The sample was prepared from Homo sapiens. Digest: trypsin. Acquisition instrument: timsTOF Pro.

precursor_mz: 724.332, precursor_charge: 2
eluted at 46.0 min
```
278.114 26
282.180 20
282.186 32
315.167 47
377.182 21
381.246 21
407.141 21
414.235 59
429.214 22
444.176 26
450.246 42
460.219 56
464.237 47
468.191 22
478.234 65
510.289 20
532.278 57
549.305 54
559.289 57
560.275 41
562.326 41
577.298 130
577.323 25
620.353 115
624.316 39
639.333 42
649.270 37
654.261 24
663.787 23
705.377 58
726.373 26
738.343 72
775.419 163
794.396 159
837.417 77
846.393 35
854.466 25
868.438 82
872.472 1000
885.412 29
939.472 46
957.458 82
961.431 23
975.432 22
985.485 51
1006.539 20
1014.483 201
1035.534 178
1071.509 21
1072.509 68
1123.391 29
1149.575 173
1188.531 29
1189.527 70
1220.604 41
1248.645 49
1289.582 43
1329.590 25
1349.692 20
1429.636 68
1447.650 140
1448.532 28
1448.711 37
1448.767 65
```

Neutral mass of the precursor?
Neutral mass = 2 × (m/z − 1.00728) = 1446.649 Da.

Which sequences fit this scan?
- TGTC(+71.04)GYC(+71.04)GLQFR (confident)

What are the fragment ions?
450.25 [y3], 620.35 [y5], 654.26 [b6], 794.40 [y6], 957.46 [y7], 1014.48 [y8], 1188.53 [y9], 1289.58 [y10], 1329.59 [y11-NH3], 1447.65 [precursor]